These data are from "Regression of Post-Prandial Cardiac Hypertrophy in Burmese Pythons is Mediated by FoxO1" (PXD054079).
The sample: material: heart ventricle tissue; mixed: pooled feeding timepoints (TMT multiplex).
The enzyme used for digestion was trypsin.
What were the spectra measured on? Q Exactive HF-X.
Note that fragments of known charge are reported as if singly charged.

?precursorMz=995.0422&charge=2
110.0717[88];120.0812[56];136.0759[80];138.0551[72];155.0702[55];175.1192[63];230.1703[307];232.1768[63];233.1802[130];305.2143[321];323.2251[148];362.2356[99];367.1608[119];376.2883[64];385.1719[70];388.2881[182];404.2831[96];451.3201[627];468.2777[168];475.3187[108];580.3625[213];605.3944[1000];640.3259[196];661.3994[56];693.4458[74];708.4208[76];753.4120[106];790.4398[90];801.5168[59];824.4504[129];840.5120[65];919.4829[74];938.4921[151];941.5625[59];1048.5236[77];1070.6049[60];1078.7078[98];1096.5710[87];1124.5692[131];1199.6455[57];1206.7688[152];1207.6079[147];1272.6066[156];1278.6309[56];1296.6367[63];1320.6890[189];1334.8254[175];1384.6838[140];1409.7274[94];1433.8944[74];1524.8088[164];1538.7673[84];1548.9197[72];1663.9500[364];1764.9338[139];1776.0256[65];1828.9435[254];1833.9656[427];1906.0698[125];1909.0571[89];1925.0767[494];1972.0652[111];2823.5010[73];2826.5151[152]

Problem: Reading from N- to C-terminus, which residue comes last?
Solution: K = lysine.

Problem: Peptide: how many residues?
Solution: Residue count: 11.

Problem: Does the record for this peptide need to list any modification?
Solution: Yes. To be listed: a TMTpro tag on the N-terminus and a TMTpro tag on K11.

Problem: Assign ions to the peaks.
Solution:
* 451.3201 = y1 +K(+304.21)
* 580.3625 = y2 +E
* 693.4458 = y3 +I
* 840.5120 = y4 +F
* 941.5625 = y5 +T
* 1070.6049 = y6 +E
* 1199.6455 = y7 +E
* 362.2356 = b1 +(+304.21)-G
* 475.3187 = b2 +I
* 661.3994 = b3 +W
* 790.4398 = b4 +E
* 919.4829 = b5 +E
* 1048.5236 = b6 +E
* 1296.6367 = b8 +TF
* 1409.7274 = b9 +I
* 1538.7673 = b10 +E
* 1278.6309 = b8-H2O
* 120.0812 = imm F
* 305.2143 = cleaved tag

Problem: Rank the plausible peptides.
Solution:
- (+304.21)-GIWEEETFIEK(+304.21) [99%]

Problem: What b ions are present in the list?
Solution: b1, b2, b3, b4, b5, b6, b8, b9 and b10.